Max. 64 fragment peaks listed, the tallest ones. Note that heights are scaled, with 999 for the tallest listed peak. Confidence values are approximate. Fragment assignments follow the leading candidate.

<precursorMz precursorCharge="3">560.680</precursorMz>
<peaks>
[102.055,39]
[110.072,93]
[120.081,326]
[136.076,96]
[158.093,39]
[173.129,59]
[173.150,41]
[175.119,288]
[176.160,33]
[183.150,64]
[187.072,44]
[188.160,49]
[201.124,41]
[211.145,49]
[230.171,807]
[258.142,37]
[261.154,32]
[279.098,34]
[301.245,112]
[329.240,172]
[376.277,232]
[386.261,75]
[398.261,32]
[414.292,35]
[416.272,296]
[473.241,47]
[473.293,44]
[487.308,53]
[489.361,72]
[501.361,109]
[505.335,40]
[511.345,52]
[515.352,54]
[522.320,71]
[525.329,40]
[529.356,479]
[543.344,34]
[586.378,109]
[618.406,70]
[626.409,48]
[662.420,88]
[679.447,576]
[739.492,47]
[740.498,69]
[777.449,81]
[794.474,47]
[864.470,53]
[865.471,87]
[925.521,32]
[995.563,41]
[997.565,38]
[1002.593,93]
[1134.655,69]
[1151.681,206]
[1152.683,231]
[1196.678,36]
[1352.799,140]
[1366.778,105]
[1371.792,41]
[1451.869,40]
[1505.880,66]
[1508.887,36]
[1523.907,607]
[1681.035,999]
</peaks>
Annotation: 230.171 -> cleaved tag | 679.447 -> y(3) | 529.356 -> b(3) | 120.081 -> imm. F | 416.272 -> b(2) | 175.119 -> y(1) | 1152.683 -> y(7) iso1 | 1151.681 -> y(7) | 329.240 -> b(1) | 301.245 -> a(1) | 501.361 -> a(3) | 662.420 -> y(3)-NH3 | 777.449 -> y(4)-NH3 | 1134.655 -> y(7)-NH3 | 515.352 -> y(2)-NH3 | 511.345 -> b(3)-H2O | 626.409 -> b(4) | 473.241 -> internal PLFD | 739.492 -> b(5) | 794.474 -> y(4) | 158.093 -> y(1)-NH3 | 398.261 -> b(2)-H2O
Candidate sequences: {"(tmt)-VSLPLFDFK(tmt)R": "high"}
PTMs: a TMT 6/10/11-plex tag on the N-terminus and a TMT 6/10/11-plex tag on K9; Calculated mass: 1679.0176 Da; Bonds covered: 8 of 9; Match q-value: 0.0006; Source protein: Phosphatidylinositol 4-phosphate 3-kinase C2 domain-containing subunit alpha (PIK3C2A, O00443); Organism: Homo sapiens; Measured neutral mass: 1679.018 Da; Order taken from the database: F8-K9

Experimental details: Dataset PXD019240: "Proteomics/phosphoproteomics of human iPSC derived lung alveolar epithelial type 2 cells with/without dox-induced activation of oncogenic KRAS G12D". The sample analysed here came from Homo sapiens. Sample details: strain: iPSC line with NKX2-1 GFP and SFTPC tdTomato reporters; material: iPSC-derived alveolar epithelial type 2 cells; genotype: doxycycline-inducible KRAS G12D in AAVS1; extract: whole proteome; tmt mix: doxycycline vs vehicle. Digest: trypsin. These spectra were measured on Q Exactive HF-X. The software merged each recognised isotope cluster into one peak at charge 1.